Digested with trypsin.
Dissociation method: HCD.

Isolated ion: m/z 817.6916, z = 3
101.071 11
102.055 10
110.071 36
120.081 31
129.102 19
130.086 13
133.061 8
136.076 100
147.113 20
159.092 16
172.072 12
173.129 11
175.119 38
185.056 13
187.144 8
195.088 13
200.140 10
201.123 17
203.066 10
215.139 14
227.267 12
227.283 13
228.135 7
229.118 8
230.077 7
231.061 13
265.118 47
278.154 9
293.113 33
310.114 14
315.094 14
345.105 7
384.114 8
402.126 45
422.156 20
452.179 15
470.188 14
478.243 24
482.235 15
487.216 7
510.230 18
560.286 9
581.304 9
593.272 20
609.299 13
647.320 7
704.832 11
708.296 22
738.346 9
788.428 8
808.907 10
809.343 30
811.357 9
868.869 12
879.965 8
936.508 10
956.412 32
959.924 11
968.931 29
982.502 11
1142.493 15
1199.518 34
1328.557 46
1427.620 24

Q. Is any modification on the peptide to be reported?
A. None to report.

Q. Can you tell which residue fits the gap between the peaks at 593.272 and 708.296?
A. That is a gap of 115.024, so it matches aspartate (D) (residue mass 115.027).

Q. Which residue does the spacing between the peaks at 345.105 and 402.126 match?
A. gap=57.021; residue=glycine (G); residue mass=57.021

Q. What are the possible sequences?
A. DDNGISIDGHVEGWFTDDTAMR (prob. 99%)

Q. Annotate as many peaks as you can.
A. 175.119 is y1, 478.243 is y4, 593.272 is y5, 708.296 is y6, 809.343 is y7, 956.412 is y8, 1142.493 is y9, 1199.518 is y10, 1328.557 is y11, 1427.620 is y12, 811.357 is y14++, 868.869 is y15++, 968.931 is y17++, 231.061 is b2, 345.105 is b3, 402.126 is b4, 959.924 is y17-H2O++, 384.114 is b4-H2O, 203.066 is a2, 172.072 is NG internal, 173.129 is IS-CO internal, 195.088 is GH internal, 201.123 is IS internal, 229.118 is ID internal, 230.077 is DN internal, 310.114 is DGH internal, 102.055 is immonium E, 110.071 is immonium H, 120.081 is immonium F, 159.092 is immonium W

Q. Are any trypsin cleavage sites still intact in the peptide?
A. None present.